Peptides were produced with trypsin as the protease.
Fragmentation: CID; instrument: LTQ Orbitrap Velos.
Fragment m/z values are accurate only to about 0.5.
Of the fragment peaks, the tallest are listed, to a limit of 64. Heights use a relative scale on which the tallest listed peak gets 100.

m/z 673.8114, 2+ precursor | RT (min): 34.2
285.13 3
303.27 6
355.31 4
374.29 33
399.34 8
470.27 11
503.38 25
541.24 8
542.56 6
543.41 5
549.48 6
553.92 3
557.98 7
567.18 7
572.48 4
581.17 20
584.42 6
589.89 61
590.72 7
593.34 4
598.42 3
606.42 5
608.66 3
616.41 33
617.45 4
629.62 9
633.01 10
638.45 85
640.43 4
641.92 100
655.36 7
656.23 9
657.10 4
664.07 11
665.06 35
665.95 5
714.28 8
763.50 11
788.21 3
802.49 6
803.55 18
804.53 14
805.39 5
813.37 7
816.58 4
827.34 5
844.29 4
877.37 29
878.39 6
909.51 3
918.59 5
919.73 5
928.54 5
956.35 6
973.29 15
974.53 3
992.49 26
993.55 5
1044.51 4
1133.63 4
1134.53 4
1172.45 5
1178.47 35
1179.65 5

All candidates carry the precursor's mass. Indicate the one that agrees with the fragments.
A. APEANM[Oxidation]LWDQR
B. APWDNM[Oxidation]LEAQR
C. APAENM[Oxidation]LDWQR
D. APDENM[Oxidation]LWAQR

B, peptide APWDNM[Oxidation]LEAQR. b and y ions that find a matching peak: 6 for A, 17 for B, 7 for C and 8 for D.

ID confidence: 0.99
Fragment ions:
303.27 y2
374.29 y3
503.38 y4
616.41 y5
763.50 y6
877.37 y7
992.49 y8
1178.47 y9
589.89 y9++
638.45 y10++
355.31 b3
470.27 b4
584.42 b5
844.29 b7
973.29 b8
1044.51 b9
1172.45 b10
285.13 y2-H2O
598.42 y5-H2O
629.62 y10-H2O++
567.18 b5-NH3
714.28 b6-NH3
827.34 b7-NH3
956.35 b8-NH3
665.06 precursor-H2O++
617.45 y5 M+1
878.39 y7 M+1
993.55 y8 M+1
1179.65 y9 M+1